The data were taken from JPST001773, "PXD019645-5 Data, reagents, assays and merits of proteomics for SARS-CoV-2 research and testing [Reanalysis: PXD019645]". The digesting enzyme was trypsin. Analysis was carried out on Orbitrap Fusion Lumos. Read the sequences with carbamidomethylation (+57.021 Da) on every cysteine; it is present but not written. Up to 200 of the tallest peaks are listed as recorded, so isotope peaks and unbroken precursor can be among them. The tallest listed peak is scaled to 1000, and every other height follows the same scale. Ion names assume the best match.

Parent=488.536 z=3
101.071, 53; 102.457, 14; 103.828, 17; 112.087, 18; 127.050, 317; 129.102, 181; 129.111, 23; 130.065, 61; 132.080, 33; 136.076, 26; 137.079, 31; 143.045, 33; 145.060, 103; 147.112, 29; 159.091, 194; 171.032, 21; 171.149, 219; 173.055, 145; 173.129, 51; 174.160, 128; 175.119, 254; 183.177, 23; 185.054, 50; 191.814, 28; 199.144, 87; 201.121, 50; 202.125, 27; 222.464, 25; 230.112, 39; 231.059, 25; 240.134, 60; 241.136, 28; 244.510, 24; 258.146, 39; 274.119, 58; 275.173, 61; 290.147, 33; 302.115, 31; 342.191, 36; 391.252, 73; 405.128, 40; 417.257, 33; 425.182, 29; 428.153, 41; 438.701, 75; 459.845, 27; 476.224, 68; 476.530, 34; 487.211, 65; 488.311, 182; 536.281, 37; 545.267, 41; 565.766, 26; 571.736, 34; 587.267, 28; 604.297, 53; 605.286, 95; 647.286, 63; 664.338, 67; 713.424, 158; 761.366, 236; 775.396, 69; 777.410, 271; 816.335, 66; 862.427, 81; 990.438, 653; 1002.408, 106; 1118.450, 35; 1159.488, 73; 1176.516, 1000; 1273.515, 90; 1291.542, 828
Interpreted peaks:
mz,ion
175.119,y1 +R
290.147,y2 +D
476.224,y3 +W
761.366,y5 +RE
438.701,y6 2+ +D
990.438,y7 +N
1176.516,y8 +W
1291.542,y9 +D
173.055,b2 +GD
1159.488,y8-NH3
145.060,a2
231.059,internal DD
274.119,internal DW-CO
302.115,internal DW
112.087,immonium R-NH3
159.091,immonium W
Matches:
1. GDDWNDREWDR, very high, 99%
Mods: none
Elemental formula: C61H82N20O23
Cleavages seen: 8 of 10
Neutral mass: 1462.586 Da
Order not shown by the fragments: G1-D2, R7-E8